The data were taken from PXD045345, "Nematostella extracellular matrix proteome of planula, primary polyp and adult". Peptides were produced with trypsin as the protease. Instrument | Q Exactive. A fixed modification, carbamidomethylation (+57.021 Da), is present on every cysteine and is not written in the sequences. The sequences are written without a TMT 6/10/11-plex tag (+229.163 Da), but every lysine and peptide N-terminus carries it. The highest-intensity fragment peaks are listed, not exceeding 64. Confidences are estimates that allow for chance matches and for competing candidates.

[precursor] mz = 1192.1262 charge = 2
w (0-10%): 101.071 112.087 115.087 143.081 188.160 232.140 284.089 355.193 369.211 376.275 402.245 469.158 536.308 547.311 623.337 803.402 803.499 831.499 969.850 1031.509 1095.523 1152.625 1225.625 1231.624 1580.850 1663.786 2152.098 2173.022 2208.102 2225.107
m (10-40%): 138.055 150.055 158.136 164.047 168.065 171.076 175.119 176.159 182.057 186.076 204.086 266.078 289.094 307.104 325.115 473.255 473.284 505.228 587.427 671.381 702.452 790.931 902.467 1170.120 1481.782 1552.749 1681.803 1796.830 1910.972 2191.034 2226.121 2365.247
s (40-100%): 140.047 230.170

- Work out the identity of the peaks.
  175.119 y1; 232.140 y2; 402.245 y4; 473.284 y5; 803.402 y8; 902.467 y9; 1031.509 y10; 1231.624 y12; 1552.749 y15; 1681.803 y16; 1796.830 y17; 587.427 b1; 702.452 b2; 831.499 b3; 1152.625 b6; 1481.782 b9; 1580.850 b10; 790.931 b10++; 1910.972 b13; 2152.098 b16; 1663.786 y16-H2O; 803.499 a3; 112.087 Imm-R-NH3; 230.170 cleaved tag

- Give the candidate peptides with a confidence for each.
  #1 KDEGTYTVEVSNEAGLGR | 99%

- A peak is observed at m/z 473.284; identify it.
  The ion observed at m/z 473.284 is y5. It represents the last 5 residues (AGLGR), charge 1+.

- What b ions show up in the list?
  b1, b2, b3, b6, b9, b10, b13 and b16.

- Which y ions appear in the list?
  y1, y2, y4, y5, y8, y9, y10, y12, y15, y16 and y17.